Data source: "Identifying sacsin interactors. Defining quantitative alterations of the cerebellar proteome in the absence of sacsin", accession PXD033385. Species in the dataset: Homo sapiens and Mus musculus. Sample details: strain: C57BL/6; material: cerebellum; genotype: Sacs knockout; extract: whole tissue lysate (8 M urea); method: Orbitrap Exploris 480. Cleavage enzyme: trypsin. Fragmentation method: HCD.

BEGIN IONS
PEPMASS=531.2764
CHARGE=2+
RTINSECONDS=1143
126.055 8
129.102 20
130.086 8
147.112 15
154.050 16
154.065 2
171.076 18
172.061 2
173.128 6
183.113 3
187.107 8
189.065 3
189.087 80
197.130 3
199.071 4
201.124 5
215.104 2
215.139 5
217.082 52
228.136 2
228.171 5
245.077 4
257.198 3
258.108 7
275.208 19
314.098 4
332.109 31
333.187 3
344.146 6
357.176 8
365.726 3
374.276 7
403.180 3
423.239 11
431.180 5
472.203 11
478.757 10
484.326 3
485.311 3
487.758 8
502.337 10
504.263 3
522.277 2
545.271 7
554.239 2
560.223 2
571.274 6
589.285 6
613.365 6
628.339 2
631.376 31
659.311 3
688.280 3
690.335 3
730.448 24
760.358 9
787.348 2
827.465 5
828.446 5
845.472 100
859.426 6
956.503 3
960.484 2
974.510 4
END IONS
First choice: SEDVEQVKK
Reliability: very high
Modifications: none
Monoisotopic mass: 1060.5401 Da
Intensity explained: 81%
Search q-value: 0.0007
Protein match: Syntaxin-1B (STX1B, P61266)
Taxon: Homo sapiens
Specificity: one end was not made by the enzyme
Order not fixed by the main ion series: none
Annotated peaks: y1-H2O = 129.10 | y1-NH3 = 130.09 | y1 = 147.11 | internal DV-CO = 187.11 | a2 = 189.09 | b2-H2O = 199.07 | internal DV = 215.10 | b2 = 217.08 | internal QV = 228.14 | internal VK = 228.17 | internal ED = 245.08 | y2-H2O = 257.20 | internal EQ = 258.11 | y2 = 275.21 | b3-H2O = 314.10 | b3 = 332.11 | internal EDV = 344.15 | internal VEQ = 357.18 | y6++ = 365.73 | y3 = 374.28 | a4 = 403.18 | y7++ = 423.24 | b4 = 431.18 | internal DVEQ = 472.20 | y8-H2O++ = 478.76 | y4-H2O = 484.33 | y4-NH3 = 485.31 | y8++ = 487.76 | y4 = 502.34 | precursor-H2O++ = 522.28 | b5 = 560.22 | y5-H2O = 613.37 | y5 = 631.38 | b6 = 688.28 | y6 = 730.45 | b7 = 787.35 | y7-H2O = 827.47 | y7-NH3 = 828.45 | y7 = 845.47 | y8-H2O = 956.50 | y8 = 974.51